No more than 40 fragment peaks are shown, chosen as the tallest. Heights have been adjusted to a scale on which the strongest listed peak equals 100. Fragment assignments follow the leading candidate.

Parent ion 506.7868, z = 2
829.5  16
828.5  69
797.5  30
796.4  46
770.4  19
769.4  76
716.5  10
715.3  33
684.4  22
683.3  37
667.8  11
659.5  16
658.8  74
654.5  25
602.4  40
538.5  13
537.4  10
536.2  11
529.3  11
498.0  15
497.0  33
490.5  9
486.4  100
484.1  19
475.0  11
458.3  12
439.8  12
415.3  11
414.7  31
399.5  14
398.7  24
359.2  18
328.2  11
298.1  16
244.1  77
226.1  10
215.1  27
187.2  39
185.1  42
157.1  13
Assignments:
- y2 +PK, 244.1
- y3 +D, 359.2
- y4 +V, 458.3
- y5 +A, 529.3
- y7 +GE, 715.3
- y8 +L, 828.5
- y8 2+, 414.7
- b2 +IA, 185.1
- b3 +L, 298.1
- b5 +GE, 484.1
- b7 +AV, 654.5
- b8 +D, 769.4
- y2-H2O, 226.1
- a2, 157.1
- y7 isotope, 716.5
- b8 isotope, 770.4
- y8 isotope, 829.5
Putative peptide: IALGEAVDPK (prob. 99%)
Chemical formula: C45H77N11O15; Theoretical neutral mass: 1011.5601 Da; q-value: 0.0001; Source protein: RNA editing associated helicase 2 (REH2, Q581T1); Protein positions: 696-705; Protein's organism: Trypanosoma brucei; Measured neutral mass: 1011.559 Da

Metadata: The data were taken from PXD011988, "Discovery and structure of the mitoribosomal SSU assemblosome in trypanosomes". Source organism: Trypanosoma brucei brucei TREU927. Experimental condition: strain: TREU927; material: affinity-purified mitoribosomal small subunit assembly intermediate. Peptides were produced with trypsin as the protease. The mass spectrometer was LTQ Orbitrap Elite. Low-resolution MS/MS; allow 0.5 m/z on fragment masses.